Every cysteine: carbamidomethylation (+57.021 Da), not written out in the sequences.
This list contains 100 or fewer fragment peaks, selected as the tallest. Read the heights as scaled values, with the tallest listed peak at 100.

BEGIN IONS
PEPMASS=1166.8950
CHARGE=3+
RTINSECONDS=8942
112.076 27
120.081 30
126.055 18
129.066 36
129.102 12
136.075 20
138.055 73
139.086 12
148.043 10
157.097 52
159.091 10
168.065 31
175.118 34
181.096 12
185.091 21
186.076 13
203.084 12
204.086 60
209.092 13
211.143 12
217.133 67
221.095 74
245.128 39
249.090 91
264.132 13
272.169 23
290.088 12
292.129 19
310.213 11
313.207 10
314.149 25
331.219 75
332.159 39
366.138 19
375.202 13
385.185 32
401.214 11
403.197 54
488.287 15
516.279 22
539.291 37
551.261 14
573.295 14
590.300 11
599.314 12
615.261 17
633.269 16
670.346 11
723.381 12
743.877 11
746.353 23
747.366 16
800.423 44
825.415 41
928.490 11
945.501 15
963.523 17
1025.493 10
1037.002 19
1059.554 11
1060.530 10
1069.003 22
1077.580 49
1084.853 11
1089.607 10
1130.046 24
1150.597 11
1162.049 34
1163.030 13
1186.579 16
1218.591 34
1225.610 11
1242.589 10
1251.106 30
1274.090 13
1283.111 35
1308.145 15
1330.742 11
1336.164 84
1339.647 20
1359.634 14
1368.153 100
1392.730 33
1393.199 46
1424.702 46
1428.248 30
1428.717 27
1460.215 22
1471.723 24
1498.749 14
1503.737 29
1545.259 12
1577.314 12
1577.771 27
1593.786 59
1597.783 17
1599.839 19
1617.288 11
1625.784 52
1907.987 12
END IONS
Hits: {"M[+15.9949]TPFSAIGLELWSM[+15.9949]TSDIFFDNFIISGDRR": 0.99}
Elemental formula: C158H236N38O48S2
Calculated monoisotopic mass: 3497.6636 Da
Error: -0.1 ppm
Cleavages seen: 19 of 29
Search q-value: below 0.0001
Source protein: Calnexin (Canx, P35564)
Position in protein: 417-446
Explained peaks:
y1	175.118
y2	331.219
y5	590.300
y8	963.523
y9	1077.580
y9 2+	539.291
y11 2+	670.346
y12 2+	743.877
y13	1599.839
y13 2+	800.423
y17 2+	1025.493
y18 2+	1069.003
y19 2+	1162.049
y20 2+	1218.591
y21 2+	1283.111
y22 2+	1339.647
y23 2+	1368.153
y24 2+	1424.702
y25 2+	1460.215
y26 2+	1503.737
y28 2+	1625.784
b2	249.090
y2-H2O	313.207
y9-H2O	1059.554
y18-CH4SO 2+	1037.002
y19-CH4SO 2+	1130.046
y20-CH4SO 2+	1186.579
y21-CH4SO 2+	1251.106
y21-H2O 2+	1274.090
y23-CH4SO 2+	1336.164
y23-NH3 2+	1359.634
y28-NH3 2+	1617.288
b2-CH4SO	185.091
b6-H2O	633.269
b7-H2O	746.353
a2	221.095
int. PFS-H2O	314.149
int. PFS	332.159
int. NFI	375.202
int. PFSA	403.197
int. NFII	488.287
int. PFSAI	516.279
imm(F)	120.081
imm(W)	159.091

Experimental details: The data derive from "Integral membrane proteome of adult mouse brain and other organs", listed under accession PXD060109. Source species: Mus musculus. The sample: genotype: wild type; material: lung; extract: integral membrane fraction (carbonate-extracted); time: adult. The digest was prepared with trypsin.